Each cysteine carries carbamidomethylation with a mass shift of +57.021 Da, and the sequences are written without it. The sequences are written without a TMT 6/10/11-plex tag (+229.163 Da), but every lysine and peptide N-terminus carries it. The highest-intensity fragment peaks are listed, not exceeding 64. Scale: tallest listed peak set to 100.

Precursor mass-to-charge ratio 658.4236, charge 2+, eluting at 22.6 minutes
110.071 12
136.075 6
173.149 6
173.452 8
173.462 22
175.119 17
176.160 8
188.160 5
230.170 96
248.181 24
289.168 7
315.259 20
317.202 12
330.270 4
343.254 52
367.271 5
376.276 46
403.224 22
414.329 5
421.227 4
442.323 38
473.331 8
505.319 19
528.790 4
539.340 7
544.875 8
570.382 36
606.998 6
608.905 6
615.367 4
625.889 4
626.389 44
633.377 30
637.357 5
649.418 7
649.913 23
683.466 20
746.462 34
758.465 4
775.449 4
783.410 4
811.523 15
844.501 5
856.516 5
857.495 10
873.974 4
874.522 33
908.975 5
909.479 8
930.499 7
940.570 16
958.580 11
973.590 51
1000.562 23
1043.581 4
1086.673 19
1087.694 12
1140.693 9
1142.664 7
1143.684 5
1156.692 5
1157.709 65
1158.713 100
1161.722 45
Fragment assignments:
y1 +K 376.276
y2 +E 505.319
y3 +Q 633.377
y4 +L 746.462
y5 +Q 874.522
y6 +V 973.590
b1 +L 343.254
b2 +V 442.323
b3 +Q 570.382
b4 +L 683.466
b5 +Q 811.523
b6 +E 940.570
y3-H2O 615.367
y5-H2O 856.516
y5-NH3 857.495
a1 315.259
a2 414.329
parent-H2O++ 649.418
parent-NH3++ 649.913
tag ion 230.170
Likeliest peptide: LVQLQEK (good, 90%) / IVQLQEK (speculative, 10%)
Leucine and isoleucine cannot be told apart here.
Error: +3.8 ppm; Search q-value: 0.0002; Residues whose order the peaks leave open: none

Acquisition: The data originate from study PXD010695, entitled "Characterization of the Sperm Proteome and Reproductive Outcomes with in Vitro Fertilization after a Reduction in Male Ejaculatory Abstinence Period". The sample material stems from Homo sapiens. Sample details: material: sperm from semen; clinical group: normal. The protease used was trypsin. Instrument: Orbitrap Fusion (fragmentation by HCD).